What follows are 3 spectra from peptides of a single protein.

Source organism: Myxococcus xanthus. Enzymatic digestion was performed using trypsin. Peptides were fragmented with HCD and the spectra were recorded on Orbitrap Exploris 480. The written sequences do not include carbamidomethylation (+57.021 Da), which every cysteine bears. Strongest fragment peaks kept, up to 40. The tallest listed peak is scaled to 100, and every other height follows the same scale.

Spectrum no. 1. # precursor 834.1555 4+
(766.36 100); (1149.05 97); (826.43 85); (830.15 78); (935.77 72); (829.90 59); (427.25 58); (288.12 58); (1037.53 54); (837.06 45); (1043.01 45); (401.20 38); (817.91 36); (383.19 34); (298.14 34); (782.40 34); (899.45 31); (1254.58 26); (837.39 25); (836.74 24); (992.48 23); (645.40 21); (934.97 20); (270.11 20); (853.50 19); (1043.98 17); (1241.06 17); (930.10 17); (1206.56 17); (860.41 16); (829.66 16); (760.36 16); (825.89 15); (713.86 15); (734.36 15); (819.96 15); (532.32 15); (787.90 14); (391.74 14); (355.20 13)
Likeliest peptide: ADTLKPEAPNPDTDAYAHESELDAHLQTKR, probability 99%
Ion assignments:
(766.36 100) = y20+++; (1149.05 97) = y20++; (826.43 85) = b8; (830.15 78) = parent-NH3++++ isotope; (935.77 72) = y25+++; (829.90 59) = parent-NH3++++; (427.25 58) = y7++; (288.12 58) = b3; (1037.53 54) = b10; (837.06 45) = n/a; (1043.01 45) = y18++; (401.20 38) = b4; (817.91 36) = y14++; (383.19 34) = b4-H2O; (298.14 34) = PEA internal; (782.40 34) = y13++; (899.45 31) = y15++; (1254.58 26) = y22++; (837.39 25) = n/a; (836.74 24) = n/a; (992.48 23) = y17++; (645.40 21) = y5; (934.97 20) = y16++; (270.11 20) = b3-H2O; (853.50 19) = y7; (1043.98 17) = n/a; (1241.06 17) = b23++; (930.10 17) = n/a; (1206.56 17) = n/a; (860.41 16) = y23+++; (829.66 16) = parent-H2O++++; (760.36 16) = n/a; (825.89 15) = n/a; (713.86 15) = y12++; (734.36 15) = n/a; (819.96 15) = n/a; (532.32 15) = y4; (787.90 14) = n/a; (391.74 14) = y6++; (355.20 13) = KPE internal

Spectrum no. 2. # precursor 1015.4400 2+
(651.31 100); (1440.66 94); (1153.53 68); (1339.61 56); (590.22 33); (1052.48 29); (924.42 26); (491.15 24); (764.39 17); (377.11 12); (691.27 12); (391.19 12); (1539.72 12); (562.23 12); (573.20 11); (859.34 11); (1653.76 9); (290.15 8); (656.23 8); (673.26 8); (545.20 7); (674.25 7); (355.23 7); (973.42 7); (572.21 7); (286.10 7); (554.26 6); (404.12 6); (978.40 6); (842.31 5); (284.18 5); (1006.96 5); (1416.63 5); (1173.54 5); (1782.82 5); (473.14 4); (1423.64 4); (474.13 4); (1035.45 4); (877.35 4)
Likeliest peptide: SCENVTWTQCLPYTDR, probability 99%
Ion assignments:
(651.31 100) = y5; (1440.66 94) = y11; (1153.53 68) = y9; (1339.61 56) = y10; (590.22 33) = b5; (1052.48 29) = y8; (924.42 26) = y7; (491.15 24) = b4; (764.39 17) = y6; (377.11 12) = b3; (691.27 12) = b6; (391.19 12) = y3; (1539.72 12) = y12; (562.23 12) = a5; (573.20 11) = b5-NH3; (859.34 11) = b7-H2O; (1653.76 9) = y13; (290.15 8) = y2; (656.23 8) = n/a; (673.26 8) = b6-H2O; (545.20 7) = n/a; (674.25 7) = b6-NH3; (355.23 7) = n/a; (973.42 7) = n/a; (572.21 7) = b5-H2O; (286.10 7) = n/a; (554.26 6) = y4; (404.12 6) = CEN internal; (978.40 6) = b8; (842.31 5) = n/a; (284.18 5) = n/a; (1006.96 5) = n/a; (1416.63 5) = n/a; (1173.54 5) = n/a; (1782.82 5) = y14; (473.14 4) = b4-H2O; (1423.64 4) = y11-NH3; (474.13 4) = b4-NH3; (1035.45 4) = y8-NH3; (877.35 4) = b7

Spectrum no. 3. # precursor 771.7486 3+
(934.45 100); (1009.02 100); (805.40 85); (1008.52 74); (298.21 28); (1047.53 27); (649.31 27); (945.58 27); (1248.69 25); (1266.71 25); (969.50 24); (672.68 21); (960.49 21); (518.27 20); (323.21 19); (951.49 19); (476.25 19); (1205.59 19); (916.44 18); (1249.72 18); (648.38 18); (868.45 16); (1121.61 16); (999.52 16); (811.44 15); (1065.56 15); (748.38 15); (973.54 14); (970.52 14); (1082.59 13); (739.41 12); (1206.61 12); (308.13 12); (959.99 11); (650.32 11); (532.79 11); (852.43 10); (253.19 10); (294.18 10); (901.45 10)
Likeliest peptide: IALPPKPEVYGTIEGVMSHFK, probability 99%
Ion assignments:
(934.45 100) = y8; (1009.02 100) = y18++ isotope; (805.40 85) = y7; (1008.52 74) = y18++; (298.21 28) = b3; (1047.53 27) = y9; (649.31 27) = y5; (945.58 27) = b9; (1248.69 25) = b12-H2O; (1266.71 25) = b12; (969.50 24) = n/a; (672.68 21) = y18+++; (960.49 21) = y17++ isotope; (518.27 20) = y4; (323.21 19) = PPK internal; (951.49 19) = n/a; (476.25 19) = n/a; (1205.59 19) = y11; (916.44 18) = y8-H2O; (1249.72 18) = n/a; (648.38 18) = n/a; (868.45 16) = n/a; (1121.61 16) = n/a; (999.52 16) = y18-H2O++; (811.44 15) = n/a; (1065.56 15) = n/a; (748.38 15) = y6; (973.54 14) = n/a; (970.52 14) = n/a; (1082.59 13) = n/a; (739.41 12) = n/a; (1206.61 12) = n/a; (308.13 12) = n/a; (959.99 11) = y17++; (650.32 11) = n/a; (532.79 11) = n/a; (852.43 10) = n/a; (253.19 10) = n/a; (294.18 10) = y2; (901.45 10) = n/a

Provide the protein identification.
NADH-quinone oxidoreductase subunit D (nuoD, Q1D8S7).

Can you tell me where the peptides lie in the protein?
ADTLKPEAPNPDTDAYAHESELDAHLQTKR (2-31), SCENVTWTQCLPYTDR (75-90), IALPPKPEVYGTIEGVMSHFK (315-335).

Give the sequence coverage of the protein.
Residues covered: 67; residues in the protein: 415; coverage: 16%.